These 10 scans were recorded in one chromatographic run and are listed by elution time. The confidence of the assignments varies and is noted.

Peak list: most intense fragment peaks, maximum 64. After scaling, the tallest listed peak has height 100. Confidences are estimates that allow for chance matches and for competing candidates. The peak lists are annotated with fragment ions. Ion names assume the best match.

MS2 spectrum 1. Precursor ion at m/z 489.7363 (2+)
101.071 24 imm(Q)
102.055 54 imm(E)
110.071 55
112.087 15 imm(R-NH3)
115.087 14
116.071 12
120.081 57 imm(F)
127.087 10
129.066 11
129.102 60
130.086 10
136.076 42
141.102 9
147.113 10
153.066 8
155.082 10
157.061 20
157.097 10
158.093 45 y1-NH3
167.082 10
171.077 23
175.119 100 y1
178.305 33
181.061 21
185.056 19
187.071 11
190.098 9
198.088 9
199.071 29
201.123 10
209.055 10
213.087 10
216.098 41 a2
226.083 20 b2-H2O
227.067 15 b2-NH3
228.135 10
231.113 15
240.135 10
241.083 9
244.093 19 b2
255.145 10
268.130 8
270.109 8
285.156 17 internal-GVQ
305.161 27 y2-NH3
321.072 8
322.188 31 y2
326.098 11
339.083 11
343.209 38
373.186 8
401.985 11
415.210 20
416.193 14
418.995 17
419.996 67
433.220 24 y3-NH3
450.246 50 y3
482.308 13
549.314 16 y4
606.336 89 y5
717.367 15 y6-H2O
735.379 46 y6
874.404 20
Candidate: NEEGVQFR (high)
Mods: none
Explained intensity: 47%
Backbone bonds with an ion: 6 of 7
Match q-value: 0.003

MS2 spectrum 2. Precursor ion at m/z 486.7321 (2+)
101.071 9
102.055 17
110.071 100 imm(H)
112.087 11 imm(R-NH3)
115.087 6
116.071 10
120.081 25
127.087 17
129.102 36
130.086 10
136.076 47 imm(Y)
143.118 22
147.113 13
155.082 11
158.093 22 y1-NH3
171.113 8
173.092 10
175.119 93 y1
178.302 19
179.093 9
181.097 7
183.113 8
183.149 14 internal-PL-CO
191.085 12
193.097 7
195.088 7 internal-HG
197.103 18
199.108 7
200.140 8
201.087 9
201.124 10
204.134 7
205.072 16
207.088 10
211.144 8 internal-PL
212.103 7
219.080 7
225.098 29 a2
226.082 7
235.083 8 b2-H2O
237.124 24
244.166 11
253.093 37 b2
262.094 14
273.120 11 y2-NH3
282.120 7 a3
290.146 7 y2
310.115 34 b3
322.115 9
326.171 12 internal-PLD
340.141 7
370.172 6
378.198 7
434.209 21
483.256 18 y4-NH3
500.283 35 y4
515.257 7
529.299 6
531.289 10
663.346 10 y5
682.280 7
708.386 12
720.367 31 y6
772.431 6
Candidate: [Formyl]-SHGYPLDR (fairly high)
Mods: formylation on the N-terminus
Explained intensity: 51%
Backbone bonds with an ion: 5 of 7
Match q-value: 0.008
Taxon: Scylla paramamosain

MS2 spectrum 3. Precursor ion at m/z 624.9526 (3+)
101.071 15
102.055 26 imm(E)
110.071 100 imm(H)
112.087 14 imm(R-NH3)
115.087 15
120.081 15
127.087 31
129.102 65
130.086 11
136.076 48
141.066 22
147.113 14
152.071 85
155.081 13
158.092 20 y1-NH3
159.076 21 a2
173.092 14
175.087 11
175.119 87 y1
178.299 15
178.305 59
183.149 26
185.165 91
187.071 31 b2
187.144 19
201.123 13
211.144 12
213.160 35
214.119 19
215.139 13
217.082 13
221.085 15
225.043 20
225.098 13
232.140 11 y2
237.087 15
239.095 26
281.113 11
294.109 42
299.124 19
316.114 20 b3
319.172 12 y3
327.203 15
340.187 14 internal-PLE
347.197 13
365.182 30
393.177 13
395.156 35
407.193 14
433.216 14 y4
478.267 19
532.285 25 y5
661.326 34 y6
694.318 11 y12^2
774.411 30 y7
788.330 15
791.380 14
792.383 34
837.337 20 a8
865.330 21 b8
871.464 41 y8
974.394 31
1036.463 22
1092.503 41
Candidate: ADEAVENNHPLEVNSGR and a sodium ion in place of a proton (+21.982 Da), position not fixed by the fragments (fairly high)

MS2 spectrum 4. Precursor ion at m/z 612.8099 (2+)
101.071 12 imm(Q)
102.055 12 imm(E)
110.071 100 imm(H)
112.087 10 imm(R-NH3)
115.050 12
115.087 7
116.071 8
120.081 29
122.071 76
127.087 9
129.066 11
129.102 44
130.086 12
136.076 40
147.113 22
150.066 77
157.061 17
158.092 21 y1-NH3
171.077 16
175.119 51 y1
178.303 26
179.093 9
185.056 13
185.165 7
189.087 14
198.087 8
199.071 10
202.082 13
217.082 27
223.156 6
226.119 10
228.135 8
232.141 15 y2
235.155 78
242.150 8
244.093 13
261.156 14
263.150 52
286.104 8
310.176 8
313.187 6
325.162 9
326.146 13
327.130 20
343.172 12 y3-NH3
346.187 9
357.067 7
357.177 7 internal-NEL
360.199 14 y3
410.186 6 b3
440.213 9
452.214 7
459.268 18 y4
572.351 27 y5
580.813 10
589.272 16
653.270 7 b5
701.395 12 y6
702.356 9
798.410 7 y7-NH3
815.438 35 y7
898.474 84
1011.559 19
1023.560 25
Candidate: [Formyl]-HLMNELVQGR (fairly high)
Mods: formylation on the N-terminus
Explained intensity: 28%
Backbone bonds with an ion: 7 of 9
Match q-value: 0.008
Taxon: Scylla paramamosain

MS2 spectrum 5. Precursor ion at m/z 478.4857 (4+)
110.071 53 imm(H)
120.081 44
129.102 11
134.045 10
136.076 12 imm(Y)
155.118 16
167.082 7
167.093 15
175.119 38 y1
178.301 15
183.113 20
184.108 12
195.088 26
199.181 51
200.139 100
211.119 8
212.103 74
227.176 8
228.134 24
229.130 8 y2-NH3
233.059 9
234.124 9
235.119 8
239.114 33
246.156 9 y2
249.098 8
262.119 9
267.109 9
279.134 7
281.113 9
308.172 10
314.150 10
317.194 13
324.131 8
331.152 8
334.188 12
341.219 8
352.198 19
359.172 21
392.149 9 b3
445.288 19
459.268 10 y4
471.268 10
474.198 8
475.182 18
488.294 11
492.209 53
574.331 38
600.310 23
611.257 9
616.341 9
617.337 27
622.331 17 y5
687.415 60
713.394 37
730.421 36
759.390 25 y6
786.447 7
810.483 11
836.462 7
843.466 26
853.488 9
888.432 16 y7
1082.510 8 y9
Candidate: IM[Dioxidation]DPNIIGHEHYNVAR (medium)

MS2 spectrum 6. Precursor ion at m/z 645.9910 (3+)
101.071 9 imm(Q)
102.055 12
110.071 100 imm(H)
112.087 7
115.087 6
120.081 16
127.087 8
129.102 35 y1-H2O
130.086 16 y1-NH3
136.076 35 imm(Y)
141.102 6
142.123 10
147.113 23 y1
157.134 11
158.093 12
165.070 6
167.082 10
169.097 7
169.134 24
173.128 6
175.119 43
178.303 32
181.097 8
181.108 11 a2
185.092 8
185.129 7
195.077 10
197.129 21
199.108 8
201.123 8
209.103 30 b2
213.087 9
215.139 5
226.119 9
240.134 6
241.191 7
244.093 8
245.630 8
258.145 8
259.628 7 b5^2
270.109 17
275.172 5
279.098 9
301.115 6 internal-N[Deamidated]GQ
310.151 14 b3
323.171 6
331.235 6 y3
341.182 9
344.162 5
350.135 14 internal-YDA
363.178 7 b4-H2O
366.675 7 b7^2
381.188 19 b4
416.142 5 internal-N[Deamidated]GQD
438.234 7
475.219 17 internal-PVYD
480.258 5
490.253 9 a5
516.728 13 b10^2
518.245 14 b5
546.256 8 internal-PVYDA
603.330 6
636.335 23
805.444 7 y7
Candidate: HATAHVN[Deamidated]GQDVPVYDAIK (low)

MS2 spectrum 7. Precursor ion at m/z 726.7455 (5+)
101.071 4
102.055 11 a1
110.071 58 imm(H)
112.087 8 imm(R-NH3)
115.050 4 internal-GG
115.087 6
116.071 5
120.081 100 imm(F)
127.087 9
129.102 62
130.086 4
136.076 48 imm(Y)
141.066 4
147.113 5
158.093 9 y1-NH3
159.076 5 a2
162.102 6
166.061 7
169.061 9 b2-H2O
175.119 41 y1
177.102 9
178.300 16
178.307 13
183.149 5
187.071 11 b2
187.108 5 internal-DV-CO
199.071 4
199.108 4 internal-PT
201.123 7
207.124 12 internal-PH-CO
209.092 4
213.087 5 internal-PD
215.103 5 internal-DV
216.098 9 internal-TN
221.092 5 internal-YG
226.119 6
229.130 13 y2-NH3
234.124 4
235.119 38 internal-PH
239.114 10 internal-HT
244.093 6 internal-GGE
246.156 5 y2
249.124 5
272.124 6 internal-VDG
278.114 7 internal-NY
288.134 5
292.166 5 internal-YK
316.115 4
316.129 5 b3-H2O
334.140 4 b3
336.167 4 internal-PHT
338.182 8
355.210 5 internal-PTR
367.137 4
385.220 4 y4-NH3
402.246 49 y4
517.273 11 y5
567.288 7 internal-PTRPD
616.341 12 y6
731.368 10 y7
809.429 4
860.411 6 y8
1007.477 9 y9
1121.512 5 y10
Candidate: EGFAPHTNYKYGGEFPTRPDNKNFEDVDGVAR picked at isotope +2 (fairly high)
Mods: none
Explained intensity: 73%
Backbone bonds with an ion: 11 of 31
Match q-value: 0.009

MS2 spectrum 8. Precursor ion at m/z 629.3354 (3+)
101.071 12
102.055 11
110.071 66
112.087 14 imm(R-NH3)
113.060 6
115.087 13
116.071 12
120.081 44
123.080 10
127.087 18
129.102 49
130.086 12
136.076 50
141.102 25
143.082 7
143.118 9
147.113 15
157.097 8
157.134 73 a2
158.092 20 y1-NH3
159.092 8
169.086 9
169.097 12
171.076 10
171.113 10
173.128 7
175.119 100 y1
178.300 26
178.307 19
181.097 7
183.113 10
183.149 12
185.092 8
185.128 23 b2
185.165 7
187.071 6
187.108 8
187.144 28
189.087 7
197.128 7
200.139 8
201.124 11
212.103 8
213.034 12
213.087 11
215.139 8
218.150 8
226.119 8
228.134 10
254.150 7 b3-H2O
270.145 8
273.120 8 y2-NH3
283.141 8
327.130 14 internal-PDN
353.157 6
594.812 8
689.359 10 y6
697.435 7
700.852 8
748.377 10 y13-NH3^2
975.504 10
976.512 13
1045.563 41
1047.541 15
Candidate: AISTIPDNLRDVSNVDR picked at isotope +1 (very low)

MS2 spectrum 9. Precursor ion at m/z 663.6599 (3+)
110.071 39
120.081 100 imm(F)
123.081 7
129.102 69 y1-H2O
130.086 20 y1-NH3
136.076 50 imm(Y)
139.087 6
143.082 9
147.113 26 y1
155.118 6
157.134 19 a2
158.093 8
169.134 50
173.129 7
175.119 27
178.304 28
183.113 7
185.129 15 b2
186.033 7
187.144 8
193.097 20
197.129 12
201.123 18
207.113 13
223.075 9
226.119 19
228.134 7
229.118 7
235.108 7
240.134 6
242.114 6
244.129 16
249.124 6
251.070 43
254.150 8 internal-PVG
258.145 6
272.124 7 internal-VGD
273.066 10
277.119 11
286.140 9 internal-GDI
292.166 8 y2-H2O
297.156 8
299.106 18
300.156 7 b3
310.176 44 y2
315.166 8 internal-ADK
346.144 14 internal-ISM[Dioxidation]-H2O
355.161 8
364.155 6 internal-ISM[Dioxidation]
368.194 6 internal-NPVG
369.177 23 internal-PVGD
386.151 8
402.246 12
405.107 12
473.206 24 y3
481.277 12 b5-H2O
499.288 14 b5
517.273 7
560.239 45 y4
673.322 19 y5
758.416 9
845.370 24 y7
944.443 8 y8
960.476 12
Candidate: LADKATSFNPVGDISM[Dioxidation]YK (fairly high)
Mods: dioxidation on M16
Explained intensity: 53%
Backbone bonds with an ion: 10 of 17
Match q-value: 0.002

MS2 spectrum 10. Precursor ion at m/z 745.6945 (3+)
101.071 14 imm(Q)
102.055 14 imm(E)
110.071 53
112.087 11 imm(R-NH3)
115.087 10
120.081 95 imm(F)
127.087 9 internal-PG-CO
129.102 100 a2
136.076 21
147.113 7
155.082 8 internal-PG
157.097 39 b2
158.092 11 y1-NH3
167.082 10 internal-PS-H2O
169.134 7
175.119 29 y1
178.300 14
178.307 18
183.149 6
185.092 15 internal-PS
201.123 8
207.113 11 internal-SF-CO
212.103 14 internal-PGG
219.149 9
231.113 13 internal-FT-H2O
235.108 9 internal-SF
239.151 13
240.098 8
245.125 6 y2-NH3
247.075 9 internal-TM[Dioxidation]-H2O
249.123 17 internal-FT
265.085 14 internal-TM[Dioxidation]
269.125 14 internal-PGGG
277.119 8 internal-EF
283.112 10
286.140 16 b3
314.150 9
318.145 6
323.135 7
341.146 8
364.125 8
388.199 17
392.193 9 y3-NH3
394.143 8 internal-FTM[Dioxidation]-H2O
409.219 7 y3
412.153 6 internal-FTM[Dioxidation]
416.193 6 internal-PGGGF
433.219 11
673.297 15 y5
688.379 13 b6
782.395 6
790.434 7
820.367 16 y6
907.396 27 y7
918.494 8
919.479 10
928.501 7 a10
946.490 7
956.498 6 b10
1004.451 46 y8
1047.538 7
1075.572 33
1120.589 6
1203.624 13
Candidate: GVEFVRPGGGFQPSFTM[Dioxidation]FSR (fairly high)
Mods: dioxidation on M17
Explained intensity: 65%
Backbone bonds with an ion: 10 of 19
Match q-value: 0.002
Taxon: Scylla paramamosain

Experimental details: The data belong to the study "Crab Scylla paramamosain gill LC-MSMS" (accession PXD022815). The sample originates from Scylla paramamosain. Enzymatic digestion was performed using trypsin. Fragmentation: HCD; instrument: Orbitrap Fusion Lumos.